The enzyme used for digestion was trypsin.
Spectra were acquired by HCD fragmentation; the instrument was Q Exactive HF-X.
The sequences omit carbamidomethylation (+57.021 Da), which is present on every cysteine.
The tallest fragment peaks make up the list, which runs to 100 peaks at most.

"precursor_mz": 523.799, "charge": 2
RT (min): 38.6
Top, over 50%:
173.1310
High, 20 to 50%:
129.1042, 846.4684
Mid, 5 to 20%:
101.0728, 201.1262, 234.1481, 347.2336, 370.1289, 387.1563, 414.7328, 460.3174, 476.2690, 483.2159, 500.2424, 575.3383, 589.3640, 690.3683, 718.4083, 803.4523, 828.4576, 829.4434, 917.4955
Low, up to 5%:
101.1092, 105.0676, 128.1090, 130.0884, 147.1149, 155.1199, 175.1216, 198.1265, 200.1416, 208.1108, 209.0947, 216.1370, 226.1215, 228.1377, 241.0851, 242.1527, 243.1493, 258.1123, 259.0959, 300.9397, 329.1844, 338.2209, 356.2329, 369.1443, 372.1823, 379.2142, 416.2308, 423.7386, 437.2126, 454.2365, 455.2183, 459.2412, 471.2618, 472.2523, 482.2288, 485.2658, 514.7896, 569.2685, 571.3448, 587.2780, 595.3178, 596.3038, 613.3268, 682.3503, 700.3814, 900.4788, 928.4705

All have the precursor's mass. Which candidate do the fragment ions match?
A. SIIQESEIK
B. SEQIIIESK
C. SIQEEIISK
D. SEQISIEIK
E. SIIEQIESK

It is C, SIQEEIISK. Matches (b and y ions) = 6 for A, 5 for B, 12 for C, 3 for D and 7 for E.

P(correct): 0.99
What each peak is: y1 at 147.1149, y2 at 234.1481, y3 at 347.2336, y4 at 460.3174, y5 at 589.3640, y6 at 718.4083, y7 at 846.4684, y7++ at 423.7386, b2 at 201.1262, b3 at 329.1844, b5 at 587.2780, b8 at 900.4788, y1-H2O at 129.1042, y1-NH3 at 130.0884, y2-H2O at 216.1370, y7-H2O at 828.4576, y7-NH3 at 829.4434, y7-H2O++ at 414.7328, b5-H2O at 569.2685, b6-H2O at 682.3503, a2 at 173.1310, precursor-H2O++ at 514.7896, EE-H2O internal at 241.0851, IQ internal at 242.1527, QE internal at 258.1123, EE internal at 259.0959, QEE-H2O internal at 369.1443, EEI internal at 372.1823, QEE internal at 387.1563, EEII internal at 485.2658, IQEE internal at 500.2424, Imm-Q at 101.0728, Imm-K at 101.1092